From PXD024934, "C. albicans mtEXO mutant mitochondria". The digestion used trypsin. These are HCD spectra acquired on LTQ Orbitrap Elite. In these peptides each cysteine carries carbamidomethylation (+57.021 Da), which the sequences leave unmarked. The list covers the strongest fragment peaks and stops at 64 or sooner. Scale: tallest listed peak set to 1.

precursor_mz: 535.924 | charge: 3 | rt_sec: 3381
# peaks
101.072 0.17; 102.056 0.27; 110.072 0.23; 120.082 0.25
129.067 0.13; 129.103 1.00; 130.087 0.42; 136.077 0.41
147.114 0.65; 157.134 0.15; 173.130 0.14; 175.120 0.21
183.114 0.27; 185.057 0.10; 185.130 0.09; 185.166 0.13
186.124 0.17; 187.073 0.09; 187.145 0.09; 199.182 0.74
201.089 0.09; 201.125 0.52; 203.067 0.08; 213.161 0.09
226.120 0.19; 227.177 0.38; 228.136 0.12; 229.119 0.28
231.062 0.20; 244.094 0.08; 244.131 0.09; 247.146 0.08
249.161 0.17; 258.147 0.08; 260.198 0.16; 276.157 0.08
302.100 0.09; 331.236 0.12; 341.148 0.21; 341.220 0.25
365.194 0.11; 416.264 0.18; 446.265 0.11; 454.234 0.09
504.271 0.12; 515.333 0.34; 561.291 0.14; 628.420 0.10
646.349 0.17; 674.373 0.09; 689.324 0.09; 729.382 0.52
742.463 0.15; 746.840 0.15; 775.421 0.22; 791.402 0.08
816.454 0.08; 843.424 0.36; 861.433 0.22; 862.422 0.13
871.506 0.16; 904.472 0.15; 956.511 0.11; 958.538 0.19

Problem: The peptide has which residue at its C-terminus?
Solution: Lysine (K)

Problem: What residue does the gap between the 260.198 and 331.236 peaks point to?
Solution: Gap of 71.038 observed, consistent with residue mass 71.037 for alanine (A).

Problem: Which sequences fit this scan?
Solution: LDDDDKETLDDAIK
Confidence in the match: 99%

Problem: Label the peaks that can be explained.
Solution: 147.11 -> y1 +K, 260.20 -> y2 +I, 331.24 -> y3 +A, 446.27 -> y4 +D, 561.29 -> y5 +D, 674.37 -> y6 +L, 775.42 -> y7 +T, 904.47 -> y8 +E, 689.32 -> y12^2, 746.84 -> y13^2 +D, 229.12 -> b2 +LD, 129.10 -> y1-H2O, 130.09 -> y1-NH3, 201.13 -> a2, 302.10 -> internal DDA, 102.06 -> immonium E
Likely interfering peptide: ILNPQDIEK, 2+, precursor 535.30. Ions: 227.18 -> b2, 276.16 -> y2, 341.22 -> b3, 504.27 -> y4, 729.38 -> y6, 843.42 -> y7, 956.51 -> y8